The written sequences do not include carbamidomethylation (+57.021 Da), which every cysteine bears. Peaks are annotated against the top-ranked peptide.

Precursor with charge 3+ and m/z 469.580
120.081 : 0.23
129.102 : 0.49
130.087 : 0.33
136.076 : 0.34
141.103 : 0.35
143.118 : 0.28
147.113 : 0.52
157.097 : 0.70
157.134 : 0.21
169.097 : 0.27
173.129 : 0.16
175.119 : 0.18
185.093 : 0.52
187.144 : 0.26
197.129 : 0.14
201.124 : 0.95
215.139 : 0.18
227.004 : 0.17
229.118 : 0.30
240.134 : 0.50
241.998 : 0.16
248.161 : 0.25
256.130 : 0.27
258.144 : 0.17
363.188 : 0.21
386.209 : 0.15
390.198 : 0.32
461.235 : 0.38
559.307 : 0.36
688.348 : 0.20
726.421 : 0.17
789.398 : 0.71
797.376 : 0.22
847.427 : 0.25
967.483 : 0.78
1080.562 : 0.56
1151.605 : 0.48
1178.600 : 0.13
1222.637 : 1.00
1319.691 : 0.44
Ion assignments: nothing assigned
Proposed peptide: no reliable match
Measured neutral mass: 1405.718 Da

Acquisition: Taxon: Verticillium dahliae JR2. Experimental condition: strain: JR2; material: mycelium; medium: potato dextrose medium; time: 72 h growth; extract: GFP-Trap affinity pull-down. The proteins had been digested by trypsin. Spectra from Q Exactive HF. Note that fragments of known charge are reported as if singly charged.